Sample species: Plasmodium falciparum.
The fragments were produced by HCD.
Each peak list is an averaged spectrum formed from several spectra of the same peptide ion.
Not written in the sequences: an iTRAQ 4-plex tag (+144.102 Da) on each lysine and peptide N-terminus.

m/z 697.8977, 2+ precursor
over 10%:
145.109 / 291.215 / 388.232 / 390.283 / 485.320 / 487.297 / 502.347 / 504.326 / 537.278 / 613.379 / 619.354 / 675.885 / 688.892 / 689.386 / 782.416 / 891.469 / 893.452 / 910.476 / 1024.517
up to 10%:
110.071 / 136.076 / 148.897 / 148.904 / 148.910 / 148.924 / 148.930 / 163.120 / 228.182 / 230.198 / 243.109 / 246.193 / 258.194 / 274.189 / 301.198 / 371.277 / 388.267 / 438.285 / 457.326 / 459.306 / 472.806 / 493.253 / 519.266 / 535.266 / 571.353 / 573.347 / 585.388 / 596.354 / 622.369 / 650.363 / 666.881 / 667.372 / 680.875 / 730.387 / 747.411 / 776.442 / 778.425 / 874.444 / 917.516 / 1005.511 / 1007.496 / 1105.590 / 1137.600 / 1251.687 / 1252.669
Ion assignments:
- 291.215: y1 +K
- 390.283: y2 +V
- 504.326: y3 +N
- 619.354: y4 +D
- 782.416: y5 +Y
- 910.476: y6 +Q
- 1024.517: y7 +N
- 1137.600: y8 +L
- 258.194: b1 +I
- 371.277: b2 +L
- 485.320: b3 +N
- 613.379: b4 +Q
- 776.442: b5 +Y
- 891.469: b6 +D
- 1005.511: b7 +N
- 274.189: y1-NH3
- 487.297: y3-NH3
- 893.452: y6-NH3
- 1007.496: y7-NH3
- 596.354: b4-NH3
- 874.444: b6-NH3
- 230.198: a1
- 457.326: a3
- 585.388: a4
- 688.892: precursor-H2O++
- 689.386: precursor-NH3++
- 243.109: int NQ
- 136.076: imm. Y
- 145.109: cleaved tag
Putative peptide: ILNQYDNVK, 99%
Modifications: only the fixed ones; Cleavages seen: 8 of 8; Order not fixed by the main ion series: none